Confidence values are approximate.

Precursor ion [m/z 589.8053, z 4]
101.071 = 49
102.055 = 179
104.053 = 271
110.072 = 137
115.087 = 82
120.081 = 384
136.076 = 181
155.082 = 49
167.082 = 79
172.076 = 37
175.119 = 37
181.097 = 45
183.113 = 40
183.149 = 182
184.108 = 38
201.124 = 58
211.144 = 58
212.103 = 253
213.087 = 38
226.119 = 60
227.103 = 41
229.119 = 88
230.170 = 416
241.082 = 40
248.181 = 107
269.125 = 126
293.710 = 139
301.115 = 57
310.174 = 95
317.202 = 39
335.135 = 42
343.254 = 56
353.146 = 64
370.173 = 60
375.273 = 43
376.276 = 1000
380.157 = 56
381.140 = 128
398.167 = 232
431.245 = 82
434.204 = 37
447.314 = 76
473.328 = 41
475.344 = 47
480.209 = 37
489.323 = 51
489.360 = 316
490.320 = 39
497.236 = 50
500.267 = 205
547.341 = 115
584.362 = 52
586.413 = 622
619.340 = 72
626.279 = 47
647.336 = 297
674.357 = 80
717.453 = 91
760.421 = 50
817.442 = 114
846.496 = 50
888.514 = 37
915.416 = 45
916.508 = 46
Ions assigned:
  376.276 y1 +K[TMT6plex]
  489.360 y2 +L
  586.413 y3 +P
  293.710 y3++
  717.453 y4 +M
  846.496 y5 +E
  317.202 b1 +[TMT6plex]-S
  431.245 b2 +N
  915.416 b6
  500.267 b3-H3PO4
  647.336 b4-H3PO4
  760.421 b5-H3PO4
  817.442 b6-H3PO4
  916.508 b7-H3PO4
  183.149 internal-PL-CO
  184.108 internal-PN-CO
  201.124 internal-EV-CO
  211.144 internal-PL
  212.103 internal-PN
  229.119 internal-EV
  269.125 internal-PNG
  301.115 internal-NGE
  398.167 internal-PNGE
  497.236 internal-PNGEV
  626.279 internal-PNGEVE
  102.055 E immonium
  104.053 M immonium
  120.081 F immonium
  230.170 whole tag
First choice: [TMT6plex]-SNS[Phospho]FIGVPNGEVEMPLK[TMT6plex] [99%]
Modified residues: a TMT 6/10/11-plex tag on the N-terminus, phosphorylation on S3 and a TMT 6/10/11-plex tag on K17
Chemical formula: C96[13C]8H169N22[15N]2O33PS
Calculated monoisotopic mass: 2355.1951 Da
Precursor mass error: -1.3 ppm
Matched intensity: 71%
Bond coverage: 8 of 16
Protein match: Tudor domain-containing protein 3 (TDRD3, Q9H7E2)
Position in protein: 487-503
Organism: Homo sapiens
Precursor neutral mass: 2355.192 Da

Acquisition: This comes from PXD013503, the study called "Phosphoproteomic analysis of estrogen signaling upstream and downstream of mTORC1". Organism of origin: Homo sapiens. Experimental condition: strain: MCF-7; material: cells; mixed conditions: estrogen; estrogen plus rapamycin. The experiment used Q Exactive as its mass spectrometer.